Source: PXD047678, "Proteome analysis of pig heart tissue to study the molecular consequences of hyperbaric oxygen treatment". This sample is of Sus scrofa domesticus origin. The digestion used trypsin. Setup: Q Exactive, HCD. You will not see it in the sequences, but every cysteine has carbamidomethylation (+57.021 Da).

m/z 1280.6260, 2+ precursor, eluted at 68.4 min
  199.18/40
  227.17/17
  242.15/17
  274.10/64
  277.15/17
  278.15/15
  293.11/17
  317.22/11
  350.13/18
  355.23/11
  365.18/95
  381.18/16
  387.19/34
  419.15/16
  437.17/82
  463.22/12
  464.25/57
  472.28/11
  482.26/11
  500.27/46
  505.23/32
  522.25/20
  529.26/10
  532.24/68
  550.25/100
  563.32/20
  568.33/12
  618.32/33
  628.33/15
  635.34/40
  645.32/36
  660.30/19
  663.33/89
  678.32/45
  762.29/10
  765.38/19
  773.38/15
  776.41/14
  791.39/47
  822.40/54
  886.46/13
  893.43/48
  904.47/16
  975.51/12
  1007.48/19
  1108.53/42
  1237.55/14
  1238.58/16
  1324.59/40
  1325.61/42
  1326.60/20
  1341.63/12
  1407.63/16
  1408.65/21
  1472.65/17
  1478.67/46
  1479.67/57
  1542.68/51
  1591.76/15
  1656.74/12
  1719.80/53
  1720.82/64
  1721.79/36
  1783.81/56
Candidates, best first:
#1 LISGEYIGALAM[+15.9949]SETNAGSDVVSMK as its M+1 isotope, 0.99
Mods: oxidation on M12
Bonds covered: 17 of 24
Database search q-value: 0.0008
Peak assignments:
| m/z | ion |
|---|---|
| 199.18 | a2 |
| 227.17 | b2 |
| 242.15 | int. IGA |
| 274.10 | int. SGE |
| 277.15 | int. YI |
| 278.15 | y2 |
| 293.11 | int. EY |
| 350.13 | int. GEY |
| 355.23 | int. IGAL |
| 365.18 | y3 |
| 387.19 | int. ISGE |
| 437.17 | int. SGEY |
| 463.22 | int. GEYI |
| 464.25 | y4 |
| 482.26 | b5-18 |
| 500.27 | b5 |
| 563.32 | y5 |
| 635.34 | a6 |
| 645.32 | b6-18 |
| 663.33 | b6 |
| 765.38 | y7 |
| 776.41 | b7 |
| 822.40 | y8 |
| 886.46 | b9-18 |
| 893.43 | y9 |
| 904.47 | b9 |
| 1007.48 | y10 |
| 1108.53 | y11 |
| 1237.55 | y12 |
| 1324.59 | y13 |
| 1407.63 | y14-64 |
| 1408.65 | y14-64 iso1 |
| 1478.67 | y15-64 |
| 1479.67 | y15-64 iso1 |
| 1542.68 | y15 |
| 1591.76 | y16-64 |
| 1719.80 | b17-18 |
| 1720.82 | b17-17 |
| 1783.81 | y18 |